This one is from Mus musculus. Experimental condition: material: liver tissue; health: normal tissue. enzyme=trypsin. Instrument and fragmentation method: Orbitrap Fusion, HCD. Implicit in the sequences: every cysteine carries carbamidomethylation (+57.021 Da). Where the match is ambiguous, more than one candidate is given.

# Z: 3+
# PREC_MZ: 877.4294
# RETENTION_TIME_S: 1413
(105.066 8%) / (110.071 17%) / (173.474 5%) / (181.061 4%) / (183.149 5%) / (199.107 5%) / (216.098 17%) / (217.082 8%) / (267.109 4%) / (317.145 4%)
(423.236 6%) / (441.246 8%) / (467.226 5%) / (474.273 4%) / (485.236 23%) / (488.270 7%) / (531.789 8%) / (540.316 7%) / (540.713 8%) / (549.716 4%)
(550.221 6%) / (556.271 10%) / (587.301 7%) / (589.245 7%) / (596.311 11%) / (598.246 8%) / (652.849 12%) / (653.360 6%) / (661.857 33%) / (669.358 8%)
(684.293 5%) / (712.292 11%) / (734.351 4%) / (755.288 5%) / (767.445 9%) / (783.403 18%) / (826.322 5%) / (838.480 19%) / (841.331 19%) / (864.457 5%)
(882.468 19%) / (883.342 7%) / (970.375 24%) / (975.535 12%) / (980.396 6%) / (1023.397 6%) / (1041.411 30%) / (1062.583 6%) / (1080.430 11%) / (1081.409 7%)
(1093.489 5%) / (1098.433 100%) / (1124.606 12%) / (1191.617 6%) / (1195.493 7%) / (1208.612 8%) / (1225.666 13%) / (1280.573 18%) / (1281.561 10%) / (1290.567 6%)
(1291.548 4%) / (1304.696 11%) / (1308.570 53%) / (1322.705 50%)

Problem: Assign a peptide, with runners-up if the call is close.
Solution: SQTEEHEEAGPLPTK(+114.04)VNLAHSEI
How sure: 0.99

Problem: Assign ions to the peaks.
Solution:
110.07: imm(H)
199.11: int(PT)
216.10: b2+
217.08: int(SE)
267.11: int(EH)
317.15: b3+
423.24: int(PTK(+114.04)-H2O)
441.25: int(PTK(+114.04))
467.23: y4-H2O+
485.24: y4+
540.32: int(PTK(+114.04)V)
540.71: b10-H2O++
549.72: b10++
556.27: y5+
589.25: b11-H2O++
598.25: b11++
652.85: y11-H2O++
661.86: y11++
669.36: y6+
684.29: a6+
712.29: b6+
767.45: int(PTK(+114.04)VNL)
783.40: y7+
841.33: b7+
864.46: y8-H2O+
882.47: y8+
970.38: b8+
1023.40: b9-H2O+
1041.41: b9+
1080.43: b10-H2O+
1081.41: b10-NH3+
1098.43: b10+
1124.61: y9+
1195.49: b11+
1280.57: a12+
1290.57: b12-H2O+
1291.55: b12-NH3+
1304.70: y11-H2O+
1308.57: b12+
1322.71: y11+

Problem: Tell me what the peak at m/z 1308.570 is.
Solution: Identity of m/z 1308.570: b12+ - the first 12 residues (SQTEEHEEAGPL), charge 1+.

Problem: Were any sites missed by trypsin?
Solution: Count: 0.

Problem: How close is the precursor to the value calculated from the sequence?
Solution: The computed m/z is 877.4279; the error is therefore +1.7 ppm.